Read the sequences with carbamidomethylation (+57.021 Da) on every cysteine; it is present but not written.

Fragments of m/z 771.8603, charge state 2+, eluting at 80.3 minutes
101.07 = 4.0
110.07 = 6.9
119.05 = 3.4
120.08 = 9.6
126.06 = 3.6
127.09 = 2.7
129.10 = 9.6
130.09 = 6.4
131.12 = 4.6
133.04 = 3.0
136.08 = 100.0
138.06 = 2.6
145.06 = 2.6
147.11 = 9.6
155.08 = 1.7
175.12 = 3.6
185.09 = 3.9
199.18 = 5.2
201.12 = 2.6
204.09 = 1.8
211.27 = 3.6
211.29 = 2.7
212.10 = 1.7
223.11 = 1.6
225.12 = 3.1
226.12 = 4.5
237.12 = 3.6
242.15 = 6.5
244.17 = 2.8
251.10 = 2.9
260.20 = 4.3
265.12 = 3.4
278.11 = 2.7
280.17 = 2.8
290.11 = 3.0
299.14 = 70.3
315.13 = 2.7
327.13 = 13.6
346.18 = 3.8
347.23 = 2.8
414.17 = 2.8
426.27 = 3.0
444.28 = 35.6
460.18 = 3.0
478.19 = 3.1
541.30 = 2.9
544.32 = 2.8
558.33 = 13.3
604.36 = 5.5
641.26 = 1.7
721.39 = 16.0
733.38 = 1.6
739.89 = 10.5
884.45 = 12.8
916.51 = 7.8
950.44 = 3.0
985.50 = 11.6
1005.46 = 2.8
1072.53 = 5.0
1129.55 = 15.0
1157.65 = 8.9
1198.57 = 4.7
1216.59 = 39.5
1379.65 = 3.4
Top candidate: YYSGSTYYNPSLK
Confidence in the match: 0.99
Runners-up: -
Calculated mass: 1541.7038 Da
Error: +1.4 ppm
Explained intensity: 75%
Precursor neutral mass: 1541.706 Da
Residues the ladder does not order: none
Peak labels: 129.10 is y1-18 | 130.09 is y1-17 | 136.08 is Y immonium | 145.06 is SG internal | 147.11 is y1 | 185.09 is PS internal | 201.12 is SL internal | 212.10 is NP internal | 223.11 is YS-28 internal | 237.12 is TY-28 internal | 251.10 is YS internal | 260.20 is y2 | 265.12 is TY internal | 278.11 is YN internal | 299.14 is a2 | 327.13 is b2 | 347.23 is y3 | 414.17 is b3 | 426.27 is y4-18 | 444.28 is y4 | 541.30 is y5-17 | 558.33 is y5 | 641.26 is b6-18 | 721.39 is y6 | 884.45 is y7 | 985.50 is y8 | 1072.53 is y9 | 1129.55 is y10 | 1198.57 is y11-18 | 1216.59 is y11 | 1379.65 is y12

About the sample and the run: The sample under study is from Homo sapiens. Conditions of this sample: material: stimulated saliva; extract: LysC and trypsin digest; method: nano-LC C18 reversed phase, Q Exactive HF, top12 DDA HCD. Fragmentation technique: HCD.